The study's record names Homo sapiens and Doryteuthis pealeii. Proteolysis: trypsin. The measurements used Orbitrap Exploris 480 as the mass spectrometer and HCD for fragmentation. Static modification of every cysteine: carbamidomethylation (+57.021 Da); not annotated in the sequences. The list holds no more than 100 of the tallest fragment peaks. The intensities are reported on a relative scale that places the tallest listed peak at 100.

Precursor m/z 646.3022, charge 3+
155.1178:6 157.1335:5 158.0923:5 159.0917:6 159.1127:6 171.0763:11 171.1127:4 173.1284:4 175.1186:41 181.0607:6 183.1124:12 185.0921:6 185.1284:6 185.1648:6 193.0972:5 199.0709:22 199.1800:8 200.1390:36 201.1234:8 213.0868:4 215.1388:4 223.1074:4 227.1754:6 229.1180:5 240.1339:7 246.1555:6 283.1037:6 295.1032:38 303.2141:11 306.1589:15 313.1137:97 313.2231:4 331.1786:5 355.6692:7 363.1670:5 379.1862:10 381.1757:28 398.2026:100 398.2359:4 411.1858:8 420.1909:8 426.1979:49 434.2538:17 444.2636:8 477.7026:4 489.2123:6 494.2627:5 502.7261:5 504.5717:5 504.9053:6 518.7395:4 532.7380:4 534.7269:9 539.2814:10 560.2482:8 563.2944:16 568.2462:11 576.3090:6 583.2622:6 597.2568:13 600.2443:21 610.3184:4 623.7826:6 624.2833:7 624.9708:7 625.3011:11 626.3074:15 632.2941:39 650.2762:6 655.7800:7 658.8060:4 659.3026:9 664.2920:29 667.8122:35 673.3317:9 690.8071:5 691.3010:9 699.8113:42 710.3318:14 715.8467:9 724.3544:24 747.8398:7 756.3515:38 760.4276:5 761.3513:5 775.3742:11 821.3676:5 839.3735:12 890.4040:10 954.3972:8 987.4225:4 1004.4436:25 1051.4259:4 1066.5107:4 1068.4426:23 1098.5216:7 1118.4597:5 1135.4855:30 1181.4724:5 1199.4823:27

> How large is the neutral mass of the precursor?
1935.885 Da, from (m/z − 1.00728) × 3.

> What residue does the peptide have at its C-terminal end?
R = arginine.

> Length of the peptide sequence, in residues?
Residues: 16.

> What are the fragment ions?
175.12 (y1 +R); 306.16 (y2 +M); 434.25 (y3 +K); 563.29 (y4 +E); 710.33 (y5 +M(ox)); 355.67 (y5^2); 839.37 (y6 +E); 420.19 (y6^2); 954.40 (y7 +D); 477.70 (y7^2); 1068.44 (y8 +N); 534.73 (y8^2); 1199.48 (y9 +M); 600.24 (y9^2); 664.29 (y10^2 +K); 699.81 (y11^2 +A); 756.35 (y12^2 +L); 199.07 (b2 +(pyro)-QS); 313.11 (b3 +N); 426.20 (b4 +I); 539.28 (b5 +L); 610.32 (b6 +A); 1098.52 (b10); 158.09 (y1-NH3); 775.37 (y6-CH4SO); 821.37 (y6-H2O); 411.19 (y6-H2O^2); 890.40 (y7-CH4SO); 1004.44 (y8-CH4SO); 1051.43 (y8-NH3); 502.73 (y8-CH4SO^2); 1135.49 (y9-CH4SO); 1181.47 (y9-H2O); 568.25 (y9-CH4SO^2); 632.29 (y10-CH4SO^2); 655.78 (y10-NH3^2); 667.81 (y11-CH4SO^2); 690.81 (y11-H2O^2); 691.30 (y11-NH3^2); 724.35 (y12-CH4SO^2); 747.84 (y12-NH3^2); 181.06 (b2-H2O); 295.10 (b3-H2O); 171.08 (a2); 398.20 (a4); 624.97 (precursor-CH4SO^3); 157.13 (LA-CO internal); 185.13 (LA internal); 199.18 (IL-CO internal); 200.14 (AK internal); 227.18 (IL internal); 313.22 (LAK internal); 331.18 (AKM internal); 444.26 (LAKM internal); 489.21 (KMND internal); 625.30 (precursor-CH4SO^3+i)

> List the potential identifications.
1) (pyro)-QSNILAKMNDEM(ox)EKMR [very high, 99%]

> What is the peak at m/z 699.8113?
m/z 699.8113 is y11^2: the last 11 residues (AKMNDEMEKMR), charge 2+.